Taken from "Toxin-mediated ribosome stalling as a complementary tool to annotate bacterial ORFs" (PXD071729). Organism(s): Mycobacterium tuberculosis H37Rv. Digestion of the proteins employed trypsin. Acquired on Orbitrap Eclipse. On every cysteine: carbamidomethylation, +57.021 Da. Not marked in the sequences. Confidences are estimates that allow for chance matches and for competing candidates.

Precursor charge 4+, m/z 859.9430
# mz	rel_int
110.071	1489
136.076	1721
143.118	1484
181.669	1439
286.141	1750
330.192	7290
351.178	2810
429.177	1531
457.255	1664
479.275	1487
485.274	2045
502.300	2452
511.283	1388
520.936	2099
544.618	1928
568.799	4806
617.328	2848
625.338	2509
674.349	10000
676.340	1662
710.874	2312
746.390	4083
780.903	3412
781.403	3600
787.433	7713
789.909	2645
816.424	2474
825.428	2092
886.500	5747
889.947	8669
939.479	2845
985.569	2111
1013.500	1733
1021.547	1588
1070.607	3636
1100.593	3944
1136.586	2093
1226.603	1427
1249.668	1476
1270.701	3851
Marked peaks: 110.071 [H immonium], 286.141 [internal DIG], 351.178 [b4], 429.177 [internal GDQQ], 479.275 [b5], 485.274 [y4-NH3], 502.300 [y4], 511.283 [b10++], 568.799 [b11++], 617.328 [y5], 625.338 [b12++], 674.349 [y6], 710.874 [b15++], 746.390 [b16++], 780.903 [b17-H2O++], 781.403 [b17-H2O++ M+1], 787.433 [y7], 789.909 [b17++], 816.424 [b18-H2O++], 825.428 [b18++], 886.500 [y8], 889.947 [b19++], 939.479 [b20++], 985.569 [y9], 1100.593 [y10], 1136.586 [b11], 1226.603 [b26++], 1249.668 [b12], 1270.701 [y12]
Candidate: HGGVKPANFLDIGGGASAEVM[+15.9949]AAGLDVVLGDQQVK (99%)
Mods: oxidation on M21; Elemental formula: C149H242N42O49S; Explained intensity: 78%; Backbone bonds with an ion: 19 of 34; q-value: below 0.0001; Protein match: Succinate--CoA ligase [ADP-forming] subunit beta (sucC, P9WGC5); Order taken from the database: H1-V4, P6-L10, M21-A23, G24-L25, Q32-K35